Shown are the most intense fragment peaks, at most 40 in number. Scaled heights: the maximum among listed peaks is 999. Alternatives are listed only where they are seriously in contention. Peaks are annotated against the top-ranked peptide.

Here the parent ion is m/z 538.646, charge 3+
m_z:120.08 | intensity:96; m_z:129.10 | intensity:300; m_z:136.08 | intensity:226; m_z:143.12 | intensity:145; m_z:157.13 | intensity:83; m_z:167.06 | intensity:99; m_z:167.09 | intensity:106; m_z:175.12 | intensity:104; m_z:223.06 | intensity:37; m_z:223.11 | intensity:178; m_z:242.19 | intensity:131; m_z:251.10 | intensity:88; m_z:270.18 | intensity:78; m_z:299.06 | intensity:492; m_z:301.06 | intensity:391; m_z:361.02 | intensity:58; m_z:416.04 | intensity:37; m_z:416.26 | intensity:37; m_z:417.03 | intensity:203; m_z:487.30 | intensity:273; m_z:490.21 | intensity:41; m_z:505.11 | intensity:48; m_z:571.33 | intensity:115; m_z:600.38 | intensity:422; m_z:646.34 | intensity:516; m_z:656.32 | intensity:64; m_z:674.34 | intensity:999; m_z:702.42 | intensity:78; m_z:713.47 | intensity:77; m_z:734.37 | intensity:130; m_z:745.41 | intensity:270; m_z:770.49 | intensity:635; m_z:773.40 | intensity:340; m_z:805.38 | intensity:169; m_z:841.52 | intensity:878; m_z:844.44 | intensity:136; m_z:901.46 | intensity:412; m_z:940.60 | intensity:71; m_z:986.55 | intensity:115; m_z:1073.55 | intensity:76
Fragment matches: {"175.12": "y1 +R", "416.26": "y3 +QI", "487.30": "y4 +A", "600.38": "y5 +I", "713.47": "y6 +I", "770.49": "y7 +G", "841.52": "y8 +A", "940.60": "y9 +V", "674.34": "b6", "773.40": "b7 +V", "844.44": "b8 +A", "901.46": "b9 +G", "656.32": "b6-H2O", "646.34": "a6", "745.41": "a7"}
Match: (cam)-ALHGTHVAGIIAQIR (30%); alternatively ALH(cam)GTHVAGIIAQIR (20%); alternatively ALHGTH(cam)VAGIIAQIR (20%); alternatively another sequence or form (30%)
The peaks do not settle the modification site.

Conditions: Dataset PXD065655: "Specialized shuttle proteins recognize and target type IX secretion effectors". The sample analysed here came from Flavobacterium johnsoniae. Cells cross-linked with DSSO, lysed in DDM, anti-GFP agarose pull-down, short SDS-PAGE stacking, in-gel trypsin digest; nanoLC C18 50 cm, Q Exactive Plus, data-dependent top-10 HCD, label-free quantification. Protein digestion was performed with trypsin. Data acquired on Q Exactive Plus. Peaks come from MaxQuant's processed lists, in which most multiply charged fragments are given as 1+.